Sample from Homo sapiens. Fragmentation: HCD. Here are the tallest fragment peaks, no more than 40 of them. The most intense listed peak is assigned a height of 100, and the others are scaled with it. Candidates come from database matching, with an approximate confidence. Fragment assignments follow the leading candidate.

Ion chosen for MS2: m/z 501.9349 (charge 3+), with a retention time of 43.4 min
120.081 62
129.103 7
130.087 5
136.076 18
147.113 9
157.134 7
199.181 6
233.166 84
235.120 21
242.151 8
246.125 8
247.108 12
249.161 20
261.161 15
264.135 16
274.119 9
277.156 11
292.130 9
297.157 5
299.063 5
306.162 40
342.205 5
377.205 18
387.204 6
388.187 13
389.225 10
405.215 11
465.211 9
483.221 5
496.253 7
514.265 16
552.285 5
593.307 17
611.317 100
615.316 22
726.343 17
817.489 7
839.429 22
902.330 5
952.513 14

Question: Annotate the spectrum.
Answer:
147.113,y1
377.205,y3
514.265,y4
611.317,y5
306.162,y5++
726.343,y6
839.429,y7
952.513,y8
261.161,b2
552.285,b4
129.103,y1-H2O
130.087,y1-NH3
496.253,y4-H2O
593.307,y5-H2O
297.157,y5-H2O++
233.166,a2
235.120,int(PH)
242.151,int(IQ)
249.161,int(YL-CO)
264.135,int(QY-CO)
277.156,int(YL)
292.130,int(QY)
342.205,int(LLD)
405.215,int(IQY)
465.211,int(PHTE)
120.081,imm(F)
136.076,imm(Y)

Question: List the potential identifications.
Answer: FIQYLLDPHTEK - very high

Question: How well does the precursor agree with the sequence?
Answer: The m/z calculates to 501.9329, so the error is +3.9 ppm.

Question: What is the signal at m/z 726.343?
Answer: mz=726.343; ion=y6; description=the last 6 residues (DPHTEK), charge 1+

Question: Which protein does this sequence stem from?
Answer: Carbohydrate sulfotransferase 12 (CHST12, Q9NRB3), residues 303 to 314.